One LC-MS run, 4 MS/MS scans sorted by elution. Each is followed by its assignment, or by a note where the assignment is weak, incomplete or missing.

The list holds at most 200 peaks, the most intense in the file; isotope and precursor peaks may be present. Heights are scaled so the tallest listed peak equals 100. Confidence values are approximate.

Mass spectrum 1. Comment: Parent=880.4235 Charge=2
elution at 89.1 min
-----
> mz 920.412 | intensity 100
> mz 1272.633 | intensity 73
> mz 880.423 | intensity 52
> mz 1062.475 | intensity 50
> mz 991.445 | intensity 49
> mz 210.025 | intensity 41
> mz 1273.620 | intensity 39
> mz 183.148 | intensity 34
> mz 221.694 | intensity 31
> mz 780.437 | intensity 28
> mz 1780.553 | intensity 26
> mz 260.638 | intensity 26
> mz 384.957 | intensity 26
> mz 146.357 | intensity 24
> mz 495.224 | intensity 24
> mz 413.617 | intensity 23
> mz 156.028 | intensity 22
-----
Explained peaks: 920.412 y8+, 991.445 y9+ +A, 1062.475 y10+ +A, 1272.633 y12+ +PI, 880.423 prec++
Call: FDGPAPIAAPQN(deam)MNSTK (possible, 45%); alternatively FDGPAPIAAPQNMN(deam)STK (unlikely, 35%); alternatively FDGPAPIAAPQ(deam)NMNSTK (unlikely, 5%)

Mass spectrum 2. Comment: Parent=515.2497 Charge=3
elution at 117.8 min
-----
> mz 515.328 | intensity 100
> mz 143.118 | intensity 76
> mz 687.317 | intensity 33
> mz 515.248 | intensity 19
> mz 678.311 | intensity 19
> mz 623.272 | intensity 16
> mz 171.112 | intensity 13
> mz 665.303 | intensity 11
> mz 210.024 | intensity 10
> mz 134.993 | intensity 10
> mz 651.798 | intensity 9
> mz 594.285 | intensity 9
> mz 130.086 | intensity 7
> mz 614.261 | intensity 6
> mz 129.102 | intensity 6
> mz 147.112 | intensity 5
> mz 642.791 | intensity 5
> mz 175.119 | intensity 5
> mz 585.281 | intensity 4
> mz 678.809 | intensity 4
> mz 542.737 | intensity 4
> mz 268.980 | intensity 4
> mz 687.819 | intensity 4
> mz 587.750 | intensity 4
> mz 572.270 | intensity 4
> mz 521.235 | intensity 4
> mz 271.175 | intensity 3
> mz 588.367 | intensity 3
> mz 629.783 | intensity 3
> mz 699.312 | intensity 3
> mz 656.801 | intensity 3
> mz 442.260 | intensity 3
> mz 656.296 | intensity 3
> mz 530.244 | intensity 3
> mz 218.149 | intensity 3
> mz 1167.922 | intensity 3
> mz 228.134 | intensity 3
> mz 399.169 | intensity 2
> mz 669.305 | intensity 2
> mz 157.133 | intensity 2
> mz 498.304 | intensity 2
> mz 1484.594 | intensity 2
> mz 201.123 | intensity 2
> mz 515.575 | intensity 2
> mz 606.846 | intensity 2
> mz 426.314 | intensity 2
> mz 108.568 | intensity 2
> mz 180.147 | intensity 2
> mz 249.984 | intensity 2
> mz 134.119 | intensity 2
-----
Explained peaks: 147.112 y1+ +K, 218.149 y2+ +A, 588.367 y5+ +KEL, 594.285 y10++, 651.798 y11++ +D, 687.317 y12++ +A, 171.112 b2+ +GL, 542.737 b10++, 699.312 b13++ +ELA, 129.102 y1-H2O+, 130.086 y1-NH3+, 201.123 y2-NH3+, 442.260 y4-H2O+, 585.281 y10-H2O++, 642.791 y11-H2O++, 678.311 y12-H2O++, 143.118 a2+, 515.248 prec+++, 678.809 y12-H2O++ iso1, 687.819 y12++ iso1
Call: GLADISTEMKELAK plus a calcium ion in place of two protons (+37.947 Da), site not determined (probable, 90%)

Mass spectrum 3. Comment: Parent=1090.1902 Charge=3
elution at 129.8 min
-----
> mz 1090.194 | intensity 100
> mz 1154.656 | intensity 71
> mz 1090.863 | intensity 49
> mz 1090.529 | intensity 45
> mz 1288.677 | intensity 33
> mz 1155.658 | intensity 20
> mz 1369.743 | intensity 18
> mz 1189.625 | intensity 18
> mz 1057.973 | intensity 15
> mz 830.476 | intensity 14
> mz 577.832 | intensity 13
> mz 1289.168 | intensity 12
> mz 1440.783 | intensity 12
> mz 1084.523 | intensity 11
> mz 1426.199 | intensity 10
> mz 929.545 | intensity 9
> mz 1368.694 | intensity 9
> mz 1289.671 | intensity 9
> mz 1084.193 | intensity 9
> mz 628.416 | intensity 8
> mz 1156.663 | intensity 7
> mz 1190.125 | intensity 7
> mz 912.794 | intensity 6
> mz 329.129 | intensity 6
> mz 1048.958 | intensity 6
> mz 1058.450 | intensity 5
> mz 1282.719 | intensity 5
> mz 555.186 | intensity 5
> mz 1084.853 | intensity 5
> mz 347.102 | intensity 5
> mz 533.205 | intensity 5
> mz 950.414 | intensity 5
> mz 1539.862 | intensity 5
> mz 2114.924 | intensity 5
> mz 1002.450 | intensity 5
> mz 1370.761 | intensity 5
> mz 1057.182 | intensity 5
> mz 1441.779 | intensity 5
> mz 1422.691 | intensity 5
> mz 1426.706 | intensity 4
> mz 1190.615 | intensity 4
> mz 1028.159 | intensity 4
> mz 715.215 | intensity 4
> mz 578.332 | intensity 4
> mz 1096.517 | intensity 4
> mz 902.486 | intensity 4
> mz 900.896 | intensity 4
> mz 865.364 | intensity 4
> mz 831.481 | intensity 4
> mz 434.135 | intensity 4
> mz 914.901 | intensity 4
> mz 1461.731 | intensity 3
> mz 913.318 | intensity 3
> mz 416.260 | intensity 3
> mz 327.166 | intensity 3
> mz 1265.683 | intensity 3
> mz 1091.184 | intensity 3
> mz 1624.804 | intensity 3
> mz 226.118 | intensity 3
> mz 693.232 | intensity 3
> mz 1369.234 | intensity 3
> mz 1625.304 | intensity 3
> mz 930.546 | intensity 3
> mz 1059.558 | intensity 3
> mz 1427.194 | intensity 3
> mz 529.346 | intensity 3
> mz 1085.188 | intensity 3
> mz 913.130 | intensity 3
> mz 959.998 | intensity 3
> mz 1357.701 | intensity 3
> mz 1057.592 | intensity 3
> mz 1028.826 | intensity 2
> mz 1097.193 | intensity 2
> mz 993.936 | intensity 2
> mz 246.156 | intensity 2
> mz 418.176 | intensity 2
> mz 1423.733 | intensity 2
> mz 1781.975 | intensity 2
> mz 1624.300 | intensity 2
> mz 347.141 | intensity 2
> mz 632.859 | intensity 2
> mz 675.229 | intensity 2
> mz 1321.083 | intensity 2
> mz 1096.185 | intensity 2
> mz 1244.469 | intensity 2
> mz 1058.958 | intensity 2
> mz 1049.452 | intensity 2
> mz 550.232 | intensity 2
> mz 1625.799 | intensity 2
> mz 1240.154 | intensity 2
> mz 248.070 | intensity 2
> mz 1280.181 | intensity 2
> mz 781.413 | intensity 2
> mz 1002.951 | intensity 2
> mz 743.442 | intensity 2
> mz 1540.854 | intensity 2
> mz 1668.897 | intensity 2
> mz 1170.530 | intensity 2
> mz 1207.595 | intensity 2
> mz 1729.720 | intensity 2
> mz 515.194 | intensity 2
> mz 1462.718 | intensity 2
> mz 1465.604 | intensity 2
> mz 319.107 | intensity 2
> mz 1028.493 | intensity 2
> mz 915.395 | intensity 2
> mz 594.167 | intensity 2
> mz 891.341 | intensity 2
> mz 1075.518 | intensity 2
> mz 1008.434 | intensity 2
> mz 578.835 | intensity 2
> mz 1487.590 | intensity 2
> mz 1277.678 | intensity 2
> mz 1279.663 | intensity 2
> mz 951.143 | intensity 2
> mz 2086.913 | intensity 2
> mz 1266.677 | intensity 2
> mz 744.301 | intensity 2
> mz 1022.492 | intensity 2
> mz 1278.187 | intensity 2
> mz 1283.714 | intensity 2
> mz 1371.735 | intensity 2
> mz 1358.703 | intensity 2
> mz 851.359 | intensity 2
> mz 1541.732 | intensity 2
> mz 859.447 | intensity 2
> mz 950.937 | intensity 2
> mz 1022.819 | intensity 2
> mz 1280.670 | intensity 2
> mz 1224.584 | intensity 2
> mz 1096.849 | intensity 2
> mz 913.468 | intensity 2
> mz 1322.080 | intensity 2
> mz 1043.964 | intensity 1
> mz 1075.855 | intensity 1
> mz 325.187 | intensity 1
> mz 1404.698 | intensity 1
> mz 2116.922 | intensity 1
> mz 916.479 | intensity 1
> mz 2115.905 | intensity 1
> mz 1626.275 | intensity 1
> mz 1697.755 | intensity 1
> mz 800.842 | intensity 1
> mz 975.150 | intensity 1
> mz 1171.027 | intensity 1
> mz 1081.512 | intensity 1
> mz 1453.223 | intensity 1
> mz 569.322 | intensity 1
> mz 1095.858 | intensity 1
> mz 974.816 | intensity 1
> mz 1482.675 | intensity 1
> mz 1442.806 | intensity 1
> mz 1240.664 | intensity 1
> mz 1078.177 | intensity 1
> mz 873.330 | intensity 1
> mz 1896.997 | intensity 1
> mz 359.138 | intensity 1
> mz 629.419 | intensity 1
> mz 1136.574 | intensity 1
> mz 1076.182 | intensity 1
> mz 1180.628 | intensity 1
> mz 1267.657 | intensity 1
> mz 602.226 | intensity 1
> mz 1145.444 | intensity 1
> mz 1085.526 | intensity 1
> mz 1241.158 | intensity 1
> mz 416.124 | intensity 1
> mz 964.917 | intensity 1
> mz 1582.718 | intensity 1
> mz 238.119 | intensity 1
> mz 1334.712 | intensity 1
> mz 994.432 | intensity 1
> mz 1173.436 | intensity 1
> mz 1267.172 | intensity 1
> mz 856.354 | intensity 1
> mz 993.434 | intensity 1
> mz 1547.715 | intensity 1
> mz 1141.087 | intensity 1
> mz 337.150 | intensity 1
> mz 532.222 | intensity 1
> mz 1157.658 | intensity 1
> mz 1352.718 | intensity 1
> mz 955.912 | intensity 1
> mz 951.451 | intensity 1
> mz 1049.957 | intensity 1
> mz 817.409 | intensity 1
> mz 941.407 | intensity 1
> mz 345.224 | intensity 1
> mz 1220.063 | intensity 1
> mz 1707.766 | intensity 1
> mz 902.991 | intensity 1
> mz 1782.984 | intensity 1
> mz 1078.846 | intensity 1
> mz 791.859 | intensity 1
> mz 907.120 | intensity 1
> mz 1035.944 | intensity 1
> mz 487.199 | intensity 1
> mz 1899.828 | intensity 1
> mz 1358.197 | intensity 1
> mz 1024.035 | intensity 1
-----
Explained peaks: 246.156 y2+ +AR, 345.224 y3+ +V, 416.260 y4+ +A, 529.346 y5+ +L, 628.416 y6+ +V, 743.442 y7+ +D, 830.476 y8+ +S, 929.545 y9+ +V, 1057.592 y10+ +Q, 1154.656 y11+ +P, 577.832 y11++, 1282.719 y12+ +Q, 1369.743 y13+ +S, 1440.783 y14+ +A, 1539.862 y15+ +V, 1668.897 y16+ +E, 1781.975 y17+ +L, 959.998 y18++ +D(na), 1024.035 y19++ +K, 1059.558 y20++ +A, 1141.087 y21++ +Y, 1189.625 y22++ +P, 1240.154 y23++ +T, 1288.677 y24++ +P, 1368.694 y25++ +C(cam), 1426.199 y26++ +D, 1461.731 y27++ +A, 974.816 y27+++, 1541.732 y28++ +C(cam), 1028.159 y28+++, 347.141 b3+ +VSC(cam), 418.176 b4+ +A, 533.205 b5+ +D, 693.232 b6+ +C(cam), 891.341 b8+ +PT, 1487.590 b13+, 744.301 b13++, 800.842 b14++ +L, 1729.720 b15+ +E, 865.364 b15++, 914.901 b16++ +V, 1899.828 b17+ +A, 950.414 b17++, 993.936 b18++ +S, 2114.924 b19+ +Q, 1057.973 b19++, 1170.530 b21++ +PQ, 1220.063 b22++ +V, 1321.083 b24++ +SD, 1547.715 b29++, 569.322 y11-NH3++, 1265.683 y12-NH3+, 632.859 y12-H2O++, 1352.718 y13-NH3+, 1180.628 y22-H2O++, 1279.663 y24-H2O++, 1453.223 y27-NH3++, 329.129 b3-H2O+, 515.194 b5-H2O+, 675.229 b6-H2O+, 873.330 b8-H2O+, 856.354 b15-H2O++, 941.407 b17-H2O++, 1048.958 b19-H2O++, 2086.913 a19+, 1084.193 prec-H2O+++, 1090.194 prec+++, 226.118 internal-QP, 248.070 internal-SC(cam), 319.107 internal-SC(cam)A, 325.187 internal-PQV, 337.150 internal-AKD(na), 347.102 internal-C(cam)AD, 359.138 internal-C(cam)PT, 434.135 internal-SC(cam)AD, 578.332 y11++ iso1, 578.835 y11++ iso2, 629.419 y6+ iso1, 831.481 y8+ iso1, 915.395 b16++ iso1, 930.546 y9+ iso1, 975.150 y27+++ iso1, 994.432 b18++ iso1, 1028.493 y28+++ iso1, 1028.826 y28+++ iso2, 1049.452 b19-H2O++ iso1, 1049.957 b19-H2O++ iso2, 1084.523 prec-H2O+++ iso1, 1084.853 prec-H2O+++ iso2, 1085.188 prec-H2O+++ iso3, 1090.529 prec+++ iso1, 1090.863 prec+++ iso2, 1155.658 y11+ iso1, 1156.663 y11+ iso2, 1157.658 y11+ iso3, 1171.027 b21++ iso1, 1190.125 y22++ iso1, 1240.664 y23++ iso1, 1241.158 y23++ iso2, 1266.677 y12-NH3+ iso1, 1283.714 y12+ iso1, 1289.168 y24++ iso1, 1289.671 y24++ iso2, 1426.706 y26++ iso1, 1441.779 y14+ iso1, 1540.854 y15+ iso1, 1782.984 y17+ iso1
Call: VSC(cam)ADC(cam)PTPYAKDLEVASQPQVSDVLAVAR, carrying a sodium ion in place of a proton (+21.982 Da) at an undetermined site (probable, 90%)
Protein match: Pyruvate dehydrogenase E1 component subunit beta (C3747_20g79, A0A2V2XA32)

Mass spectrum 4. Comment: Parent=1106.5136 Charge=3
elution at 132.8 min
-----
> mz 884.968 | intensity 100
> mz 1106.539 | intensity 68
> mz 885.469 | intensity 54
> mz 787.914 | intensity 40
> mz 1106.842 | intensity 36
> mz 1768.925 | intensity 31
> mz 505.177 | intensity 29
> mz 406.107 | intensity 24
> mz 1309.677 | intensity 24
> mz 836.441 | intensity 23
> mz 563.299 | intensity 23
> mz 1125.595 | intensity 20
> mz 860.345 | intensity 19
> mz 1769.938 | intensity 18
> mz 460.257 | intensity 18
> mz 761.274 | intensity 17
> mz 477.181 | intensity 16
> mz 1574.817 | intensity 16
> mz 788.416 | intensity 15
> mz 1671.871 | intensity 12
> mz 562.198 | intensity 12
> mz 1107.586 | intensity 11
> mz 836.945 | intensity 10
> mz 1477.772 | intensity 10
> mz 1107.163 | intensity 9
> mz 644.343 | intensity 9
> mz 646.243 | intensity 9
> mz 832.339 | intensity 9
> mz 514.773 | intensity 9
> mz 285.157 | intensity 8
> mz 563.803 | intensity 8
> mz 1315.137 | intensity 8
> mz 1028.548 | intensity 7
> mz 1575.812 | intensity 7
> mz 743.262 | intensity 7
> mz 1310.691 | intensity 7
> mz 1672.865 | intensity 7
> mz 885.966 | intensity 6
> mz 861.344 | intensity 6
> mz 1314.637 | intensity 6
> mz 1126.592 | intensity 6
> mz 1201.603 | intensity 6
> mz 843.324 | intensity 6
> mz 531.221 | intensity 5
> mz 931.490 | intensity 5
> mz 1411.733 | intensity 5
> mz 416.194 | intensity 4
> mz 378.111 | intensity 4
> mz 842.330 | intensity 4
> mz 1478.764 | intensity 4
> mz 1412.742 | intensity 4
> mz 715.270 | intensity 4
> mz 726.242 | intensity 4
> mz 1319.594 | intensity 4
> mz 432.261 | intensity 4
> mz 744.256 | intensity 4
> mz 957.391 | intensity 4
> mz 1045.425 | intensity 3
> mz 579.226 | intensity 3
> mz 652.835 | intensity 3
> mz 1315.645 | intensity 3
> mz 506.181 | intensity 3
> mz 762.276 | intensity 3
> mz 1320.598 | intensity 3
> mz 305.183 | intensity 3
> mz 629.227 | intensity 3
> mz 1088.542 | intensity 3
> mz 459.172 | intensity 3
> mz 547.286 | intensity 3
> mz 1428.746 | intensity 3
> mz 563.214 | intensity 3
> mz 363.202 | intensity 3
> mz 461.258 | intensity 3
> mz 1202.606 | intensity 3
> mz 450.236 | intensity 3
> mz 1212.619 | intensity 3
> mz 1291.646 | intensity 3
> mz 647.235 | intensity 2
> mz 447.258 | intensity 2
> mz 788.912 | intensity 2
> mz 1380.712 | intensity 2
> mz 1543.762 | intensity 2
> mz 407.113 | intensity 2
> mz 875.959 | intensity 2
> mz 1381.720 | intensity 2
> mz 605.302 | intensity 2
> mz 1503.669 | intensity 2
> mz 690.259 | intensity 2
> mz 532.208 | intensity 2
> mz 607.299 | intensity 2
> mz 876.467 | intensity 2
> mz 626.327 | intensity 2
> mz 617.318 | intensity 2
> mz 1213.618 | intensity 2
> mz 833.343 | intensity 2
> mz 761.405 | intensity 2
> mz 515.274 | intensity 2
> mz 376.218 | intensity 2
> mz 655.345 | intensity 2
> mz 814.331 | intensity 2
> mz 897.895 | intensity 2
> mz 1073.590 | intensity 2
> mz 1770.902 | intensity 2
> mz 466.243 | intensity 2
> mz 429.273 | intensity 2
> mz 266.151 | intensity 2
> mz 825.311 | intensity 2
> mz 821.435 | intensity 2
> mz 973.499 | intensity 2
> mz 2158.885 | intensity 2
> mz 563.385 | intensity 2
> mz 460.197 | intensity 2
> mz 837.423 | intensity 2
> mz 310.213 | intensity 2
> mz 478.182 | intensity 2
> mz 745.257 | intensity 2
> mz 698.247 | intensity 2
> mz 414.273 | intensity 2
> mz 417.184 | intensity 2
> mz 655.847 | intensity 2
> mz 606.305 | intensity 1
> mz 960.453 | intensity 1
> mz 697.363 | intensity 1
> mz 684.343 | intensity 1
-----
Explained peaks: 305.183 y3+ +SAK, 376.218 y4+ +A, 447.258 y5+ +A, 931.490 y11+, 466.243 y11++, 1028.548 y12+ +P, 514.773 y12++, 1125.595 y13+ +P, 563.299 y13++, 1212.619 y14+ +S, 1309.677 y15+ +P, 655.345 y15++, 1380.712 y16+ +A, 1477.772 y17+ +P, 1574.817 y18+ +P, 787.914 y18++, 1671.871 y19+ +P, 836.441 y19++, 1768.925 y20+ +P, 884.968 y20++, 1314.637 y28++, 406.107 b3+ +C(pyrocam)DF, 505.177 b4+ +V, 562.198 b5+ +G, 690.259 b6+ +Q, 875.959 y20-H2O++, 378.111 a3+, 477.181 a4+, 266.151 internal-PPA, 285.157 internal-VGQ, 363.202 internal-PPPA, 416.194 internal-PGFN, 450.236 internal-PPAPS, 460.257 internal-PPPPA, 531.221 internal-PGFND, 547.286 internal-PPPAPS, 407.113 b3+ iso1, 461.258 internal-PPPPA iso1, 478.182 a4+ iso1, 506.181 b4+ iso1, 515.274 y12++ iso1, 563.803 y13++ iso1, 655.847 y15++ iso1, 788.416 y18++ iso1, 788.912 y18++ iso2, 836.945 y19++ iso1, 876.467 y20-H2O++ iso1, 885.469 y20++ iso1, 885.966 y20++ iso2, 1126.592 y13+ iso1, 1213.618 y14+ iso1, 1310.691 y15+ iso1, 1315.137 y28++ iso1, 1315.645 y28++ iso2, 1381.720 y16+ iso1, 1478.764 y17+ iso1, 1575.812 y18+ iso1, 1672.865 y19+ iso1, 1769.938 y20+ iso1
Call: C(pyrocam)DFVGQPGFNDDDVPPPPAPSPPPSAASAAASAK (possible, 40%)

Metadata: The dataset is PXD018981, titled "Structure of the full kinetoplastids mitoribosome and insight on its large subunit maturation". Organisms in this study: Leishmania tarentolae and Trypanosoma cruzi cruzi. Proteolysis: trypsin. Instrument = Q Exactive.